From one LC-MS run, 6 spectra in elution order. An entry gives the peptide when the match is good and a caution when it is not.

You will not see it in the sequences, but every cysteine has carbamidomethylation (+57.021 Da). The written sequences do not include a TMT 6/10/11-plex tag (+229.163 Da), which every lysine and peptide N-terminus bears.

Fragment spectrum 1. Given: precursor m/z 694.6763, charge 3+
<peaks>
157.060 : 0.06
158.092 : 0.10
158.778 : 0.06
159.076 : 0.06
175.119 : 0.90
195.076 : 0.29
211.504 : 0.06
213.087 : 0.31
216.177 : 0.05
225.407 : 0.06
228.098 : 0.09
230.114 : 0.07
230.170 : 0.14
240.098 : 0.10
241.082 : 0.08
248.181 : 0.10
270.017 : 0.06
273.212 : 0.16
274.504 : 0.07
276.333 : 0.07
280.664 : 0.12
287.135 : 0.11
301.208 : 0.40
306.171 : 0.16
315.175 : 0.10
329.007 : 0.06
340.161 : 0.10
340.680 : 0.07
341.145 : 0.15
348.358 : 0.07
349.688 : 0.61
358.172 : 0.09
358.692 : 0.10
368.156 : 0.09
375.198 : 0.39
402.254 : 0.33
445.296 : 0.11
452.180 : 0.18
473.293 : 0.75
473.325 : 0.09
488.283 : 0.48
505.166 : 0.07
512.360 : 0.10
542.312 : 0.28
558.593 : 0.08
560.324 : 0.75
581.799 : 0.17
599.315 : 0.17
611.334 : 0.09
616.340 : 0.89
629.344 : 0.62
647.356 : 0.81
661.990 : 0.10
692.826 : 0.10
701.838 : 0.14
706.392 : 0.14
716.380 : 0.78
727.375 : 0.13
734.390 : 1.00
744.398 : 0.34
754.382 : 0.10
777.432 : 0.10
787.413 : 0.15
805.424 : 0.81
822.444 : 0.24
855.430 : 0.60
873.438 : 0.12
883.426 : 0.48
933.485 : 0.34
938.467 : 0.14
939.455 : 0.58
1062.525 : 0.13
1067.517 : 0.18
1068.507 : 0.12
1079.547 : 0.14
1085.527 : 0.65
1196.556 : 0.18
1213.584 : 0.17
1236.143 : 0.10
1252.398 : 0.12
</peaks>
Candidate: ATASSSAQEM(ox)EQQLAER
Certainty: fairly confident, 90%
PTMs: oxidation on M10; Error: +8.3 ppm; Observed mass: 2081.007 Da; Residues the ladder does not order: A15-E16
Peak identities: {"y1-NH3": 158.09, "internal-AS": 159.08, "y1": 175.12, "tag ion": 230.17, "a1": 273.21, "y2-NH3": 287.14, "b1": 301.21, "y3-NH3": 358.17, "y3": 375.20, "b2": 402.25, "a3": 445.30, "b3": 473.29, "y4": 488.28, "b4-H2O": 542.31, "b4": 560.32, "y5-NH3": 599.32, "y5": 616.34, "b5-H2O": 629.34, "b5": 647.36, "a6": 706.39, "b6-H2O": 716.38, "y6-NH3": 727.38, "b6": 734.39, "y6": 744.40, "a7": 777.43, "b7-H2O": 787.41, "b7": 805.42, "y7-H2O": 855.43, "y7": 873.44, "b8": 933.49, "b9": 1062.53, "y9-CH4SO": 1085.53, "y10-CH4SO": 1213.58}

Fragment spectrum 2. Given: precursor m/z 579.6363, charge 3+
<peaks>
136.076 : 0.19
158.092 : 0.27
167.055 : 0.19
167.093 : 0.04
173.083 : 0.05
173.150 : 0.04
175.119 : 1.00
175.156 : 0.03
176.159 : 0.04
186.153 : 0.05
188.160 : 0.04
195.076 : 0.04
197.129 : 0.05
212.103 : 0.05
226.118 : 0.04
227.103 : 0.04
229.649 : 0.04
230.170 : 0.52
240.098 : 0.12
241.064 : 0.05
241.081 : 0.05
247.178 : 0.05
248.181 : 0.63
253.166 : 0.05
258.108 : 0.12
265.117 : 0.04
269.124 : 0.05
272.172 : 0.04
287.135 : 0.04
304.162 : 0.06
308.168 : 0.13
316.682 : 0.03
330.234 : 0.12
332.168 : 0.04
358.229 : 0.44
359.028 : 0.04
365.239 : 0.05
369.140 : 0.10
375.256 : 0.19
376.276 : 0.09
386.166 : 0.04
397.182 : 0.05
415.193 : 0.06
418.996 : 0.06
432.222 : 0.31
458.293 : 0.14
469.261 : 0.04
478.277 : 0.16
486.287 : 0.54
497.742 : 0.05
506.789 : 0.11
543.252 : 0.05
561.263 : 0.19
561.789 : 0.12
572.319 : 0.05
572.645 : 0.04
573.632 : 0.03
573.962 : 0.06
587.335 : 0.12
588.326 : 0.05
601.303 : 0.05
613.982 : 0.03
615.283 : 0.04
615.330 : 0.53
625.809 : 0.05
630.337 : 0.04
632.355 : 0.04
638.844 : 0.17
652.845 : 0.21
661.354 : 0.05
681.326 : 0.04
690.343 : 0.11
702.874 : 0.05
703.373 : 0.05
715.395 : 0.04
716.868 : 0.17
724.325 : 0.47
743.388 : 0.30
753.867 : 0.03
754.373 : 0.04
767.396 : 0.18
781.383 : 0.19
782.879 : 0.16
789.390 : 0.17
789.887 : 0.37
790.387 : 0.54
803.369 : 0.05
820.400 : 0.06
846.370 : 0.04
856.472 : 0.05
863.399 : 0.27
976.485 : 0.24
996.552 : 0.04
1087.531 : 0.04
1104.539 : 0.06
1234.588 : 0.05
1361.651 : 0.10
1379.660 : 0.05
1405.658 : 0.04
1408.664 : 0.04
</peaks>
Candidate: QQEQLRYEQER at M+1
Certainty: confident, 99%
PTMs: only the fixed ones; Observed mass: 1735.887 Da (M+1 peak); Residues the ladder does not order: none
Peak identities: {"imm(Y)": 136.08, "y1-NH3": 158.09, "y1": 175.12, "tag ion": 230.17, "internal-QE-H2O": 240.10, "internal-QE": 258.11, "y2-NH3": 287.14, "y2": 304.16, "a1": 330.23, "b1": 358.23, "internal-QEQ": 386.17, "y3-NH3": 415.19, "y3": 432.22, "a2": 458.29, "b2-NH3": 469.26, "b2": 486.29, "b6++": 506.79, "y4-H2O": 543.25, "y4": 561.26, "precursor-NH3+++": 573.63, "precursor-NH3+++ isotope": 573.96, "a3": 587.34, "b7++": 588.33, "b3": 615.33, "y9++": 625.81, "b8++": 652.85, "y10-NH3++": 681.33, "a4": 715.40, "b9++": 716.87, "y5": 724.33, "b4": 743.39, "b5": 856.47, "y6-NH3": 863.40, "y7-NH3": 976.49, "y8-NH3": 1104.54, "y10-NH3": 1361.65}

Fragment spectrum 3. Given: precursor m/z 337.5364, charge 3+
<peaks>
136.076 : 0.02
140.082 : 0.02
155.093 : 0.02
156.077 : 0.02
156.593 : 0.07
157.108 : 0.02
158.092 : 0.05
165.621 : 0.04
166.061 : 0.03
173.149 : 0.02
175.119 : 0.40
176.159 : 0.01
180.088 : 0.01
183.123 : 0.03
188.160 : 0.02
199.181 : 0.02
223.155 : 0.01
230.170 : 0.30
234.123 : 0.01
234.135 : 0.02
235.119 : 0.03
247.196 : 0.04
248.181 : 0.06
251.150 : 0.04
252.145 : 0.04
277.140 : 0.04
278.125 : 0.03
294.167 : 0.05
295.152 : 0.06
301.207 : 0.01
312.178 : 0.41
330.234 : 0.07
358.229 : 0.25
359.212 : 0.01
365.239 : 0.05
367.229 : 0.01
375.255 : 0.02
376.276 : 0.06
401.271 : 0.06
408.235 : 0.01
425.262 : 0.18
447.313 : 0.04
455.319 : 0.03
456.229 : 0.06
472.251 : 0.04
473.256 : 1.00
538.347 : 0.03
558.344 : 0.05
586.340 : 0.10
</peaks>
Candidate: AGDILHR
Certainty: confident, 99%
PTMs: only the fixed ones; Error: +0.2 ppm; Observed mass: 1009.587 Da; Specificity: one end was not made by the enzyme; Residues the ladder does not order: none
Peak identities: {"y2++": 156.59, "y1-H2O": 157.11, "y1-NH3": 158.09, "y1": 175.12, "internal-LH-CO": 223.16, "tag ion": 230.17, "internal-LH": 251.15, "y2-H2O": 294.17, "y2-NH3": 295.15, "b1": 301.21, "y2": 312.18, "a2": 330.23, "b2": 358.23, "y3-NH3": 408.24, "y3": 425.26, "b3": 473.26, "y4": 538.35, "a4": 558.34, "b4": 586.34}

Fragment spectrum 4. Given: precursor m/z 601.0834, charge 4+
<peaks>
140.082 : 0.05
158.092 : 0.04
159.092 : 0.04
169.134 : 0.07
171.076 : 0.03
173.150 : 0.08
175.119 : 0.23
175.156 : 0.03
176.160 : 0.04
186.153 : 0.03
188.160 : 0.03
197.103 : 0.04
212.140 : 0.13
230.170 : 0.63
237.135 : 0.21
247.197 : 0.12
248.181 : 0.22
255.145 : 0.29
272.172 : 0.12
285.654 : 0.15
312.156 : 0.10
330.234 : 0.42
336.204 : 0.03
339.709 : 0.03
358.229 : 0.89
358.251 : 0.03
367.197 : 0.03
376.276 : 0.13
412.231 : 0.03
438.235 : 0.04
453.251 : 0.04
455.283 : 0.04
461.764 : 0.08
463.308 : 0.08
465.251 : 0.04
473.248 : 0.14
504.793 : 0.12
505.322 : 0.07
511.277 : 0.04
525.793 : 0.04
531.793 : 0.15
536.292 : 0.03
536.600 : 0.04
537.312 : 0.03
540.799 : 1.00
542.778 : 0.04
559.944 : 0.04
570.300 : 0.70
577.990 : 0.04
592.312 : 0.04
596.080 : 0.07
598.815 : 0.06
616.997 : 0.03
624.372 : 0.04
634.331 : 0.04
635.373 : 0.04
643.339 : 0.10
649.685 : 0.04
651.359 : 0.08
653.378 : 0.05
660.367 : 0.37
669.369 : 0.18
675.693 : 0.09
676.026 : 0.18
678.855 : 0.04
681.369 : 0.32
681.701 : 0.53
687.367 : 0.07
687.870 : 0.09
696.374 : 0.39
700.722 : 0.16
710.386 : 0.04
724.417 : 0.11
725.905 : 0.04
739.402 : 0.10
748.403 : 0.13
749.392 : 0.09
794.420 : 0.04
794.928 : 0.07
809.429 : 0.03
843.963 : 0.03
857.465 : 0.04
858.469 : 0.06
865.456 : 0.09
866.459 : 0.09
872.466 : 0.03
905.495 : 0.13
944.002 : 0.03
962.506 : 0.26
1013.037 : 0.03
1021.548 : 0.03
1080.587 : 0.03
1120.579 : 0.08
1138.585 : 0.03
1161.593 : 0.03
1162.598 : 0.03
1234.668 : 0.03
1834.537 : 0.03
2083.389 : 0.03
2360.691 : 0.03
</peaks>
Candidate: QPPTAAGRPVDASPRVPGGSPR at M+2
Certainty: confident, 99%
PTMs: only the fixed ones; Observed mass: 2400.304 Da (M+2 peak); Residues the ladder does not order: P3-T4, A6-R8, P9-D11, A12-S13, P14-R15, G18-S20
Peak identities: {"y1-NH3": 158.09, "y1": 175.12, "tag ion": 230.17, "y2-NH3": 255.15, "y2": 272.17, "y6++": 285.65, "internal-PVD": 312.16, "a1": 330.23, "b1": 358.23, "internal-PPTA": 367.20, "internal-ASPR": 412.23, "internal-PPTAA": 438.24, "y9-NH3++": 453.25, "b2": 455.28, "y9++": 461.76, "y5": 473.25, "b8++": 504.79, "y21++++": 511.28, "y11-H2O++": 531.79, "y11++": 540.80, "y6": 570.30, "precursor-H2O++++": 596.08, "b4-H2O": 635.37, "y7-H2O": 651.36, "b4": 653.38, "b11++": 660.37, "y7": 669.37, "y21+++": 681.37, "y21+++ isotope": 681.70, "b12-NH3++": 687.37, "b12-NH3++ isotope": 687.87, "y14++": 696.37, "b5": 724.42, "b13++": 739.40, "y16-NH3++": 794.42, "y16-NH3++ isotope": 794.93, "b15-NH3++": 857.47, "y18-NH3++": 865.46, "y9-NH3": 905.50, "y21-NH3++": 1013.04, "y21++": 1021.55, "y11": 1080.59}

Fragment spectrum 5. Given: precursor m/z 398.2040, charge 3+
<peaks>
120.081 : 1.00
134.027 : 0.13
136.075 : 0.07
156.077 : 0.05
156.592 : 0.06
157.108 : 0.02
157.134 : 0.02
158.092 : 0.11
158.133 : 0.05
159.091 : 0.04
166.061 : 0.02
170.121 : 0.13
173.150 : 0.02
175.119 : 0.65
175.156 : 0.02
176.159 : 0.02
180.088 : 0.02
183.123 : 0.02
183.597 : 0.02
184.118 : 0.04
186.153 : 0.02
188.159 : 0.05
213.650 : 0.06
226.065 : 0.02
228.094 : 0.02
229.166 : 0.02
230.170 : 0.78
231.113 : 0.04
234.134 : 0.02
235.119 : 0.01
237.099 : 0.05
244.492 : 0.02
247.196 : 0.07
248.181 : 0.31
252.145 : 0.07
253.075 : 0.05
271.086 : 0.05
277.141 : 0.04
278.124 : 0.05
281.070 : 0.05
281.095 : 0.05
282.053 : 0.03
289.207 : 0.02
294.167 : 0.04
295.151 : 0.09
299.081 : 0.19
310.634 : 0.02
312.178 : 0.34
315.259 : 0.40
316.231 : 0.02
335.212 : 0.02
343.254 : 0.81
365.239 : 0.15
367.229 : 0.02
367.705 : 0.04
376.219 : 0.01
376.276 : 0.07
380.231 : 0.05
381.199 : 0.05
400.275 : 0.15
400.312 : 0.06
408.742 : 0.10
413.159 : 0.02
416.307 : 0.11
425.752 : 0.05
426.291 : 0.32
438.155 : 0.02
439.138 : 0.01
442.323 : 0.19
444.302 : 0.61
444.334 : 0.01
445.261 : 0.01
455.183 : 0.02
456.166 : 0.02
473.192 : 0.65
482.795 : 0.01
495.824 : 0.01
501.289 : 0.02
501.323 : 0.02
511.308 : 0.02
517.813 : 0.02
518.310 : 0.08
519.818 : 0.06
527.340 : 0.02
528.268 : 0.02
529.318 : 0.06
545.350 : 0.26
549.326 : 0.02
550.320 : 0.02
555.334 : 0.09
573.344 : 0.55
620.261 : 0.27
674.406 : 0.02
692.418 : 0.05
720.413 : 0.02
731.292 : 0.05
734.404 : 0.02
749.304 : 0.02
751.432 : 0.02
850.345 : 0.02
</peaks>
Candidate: unknown
Observed mass: 1191.590 Da

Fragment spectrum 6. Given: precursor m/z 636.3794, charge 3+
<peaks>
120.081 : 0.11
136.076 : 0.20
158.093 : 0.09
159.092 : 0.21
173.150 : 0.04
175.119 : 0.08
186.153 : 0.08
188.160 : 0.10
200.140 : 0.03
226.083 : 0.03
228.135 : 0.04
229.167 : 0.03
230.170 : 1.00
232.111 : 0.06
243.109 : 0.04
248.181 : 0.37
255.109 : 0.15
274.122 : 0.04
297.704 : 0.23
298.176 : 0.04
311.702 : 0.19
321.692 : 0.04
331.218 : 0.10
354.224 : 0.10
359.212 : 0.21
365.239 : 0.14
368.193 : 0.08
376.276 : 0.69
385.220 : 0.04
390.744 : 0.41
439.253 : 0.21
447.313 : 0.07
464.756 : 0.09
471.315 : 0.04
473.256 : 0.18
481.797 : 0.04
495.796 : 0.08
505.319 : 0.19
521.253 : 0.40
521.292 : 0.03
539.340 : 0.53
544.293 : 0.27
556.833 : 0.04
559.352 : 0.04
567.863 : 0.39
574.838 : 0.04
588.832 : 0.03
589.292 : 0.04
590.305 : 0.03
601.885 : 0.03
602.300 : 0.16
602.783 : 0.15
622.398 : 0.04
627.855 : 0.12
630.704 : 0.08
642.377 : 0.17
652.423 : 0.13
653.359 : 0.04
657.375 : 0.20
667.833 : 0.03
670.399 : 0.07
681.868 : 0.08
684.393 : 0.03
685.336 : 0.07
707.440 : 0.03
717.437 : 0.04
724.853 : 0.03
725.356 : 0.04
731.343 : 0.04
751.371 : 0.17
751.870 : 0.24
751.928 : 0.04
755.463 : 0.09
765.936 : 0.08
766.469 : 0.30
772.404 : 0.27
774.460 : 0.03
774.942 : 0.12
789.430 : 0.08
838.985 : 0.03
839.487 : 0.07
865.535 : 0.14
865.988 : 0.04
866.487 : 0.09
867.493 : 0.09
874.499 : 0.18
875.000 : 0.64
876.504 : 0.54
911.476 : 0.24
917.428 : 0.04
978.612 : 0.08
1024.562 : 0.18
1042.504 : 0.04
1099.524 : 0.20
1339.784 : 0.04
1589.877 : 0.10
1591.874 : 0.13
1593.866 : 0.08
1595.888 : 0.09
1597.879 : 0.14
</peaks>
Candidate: ENAIDRLVNIYK at M+1
Certainty: confident, 99%
PTMs: only the fixed ones; Observed mass: 1906.116 Da (M+1 peak); Residues the ladder does not order: none
Peak identities: {"imm(Y)": 136.08, "tag ion": 230.17, "a1": 331.22, "b1": 359.21, "y1": 376.28, "internal-IDR": 385.22, "b6++": 464.76, "b2": 473.26, "y2": 539.34, "b3": 544.29, "y7-NH3++": 559.35, "y7++": 567.86, "b9++": 627.86, "y3": 652.42, "b4": 657.38, "b10++": 684.39, "y10++": 717.44, "y4": 766.47, "b5": 772.40, "y11++": 774.46, "y5": 865.54, "b6-NH3": 911.48, "y6": 978.61, "b7-NH3": 1024.56}

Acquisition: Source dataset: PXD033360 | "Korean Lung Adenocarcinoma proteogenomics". Sample organism: Homo sapiens. Conditions of this sample: material: lung tissue; clinical group: never-smoker lung adenocarcinoma without EGFR or ALK alteration; extract: tryptic peptides, high-pH reversed-phase fraction, global proteome; fraction: 9. Proteolytic enzyme: trypsin. Instrument used: Q Exactive. Fragmentation used: HCD.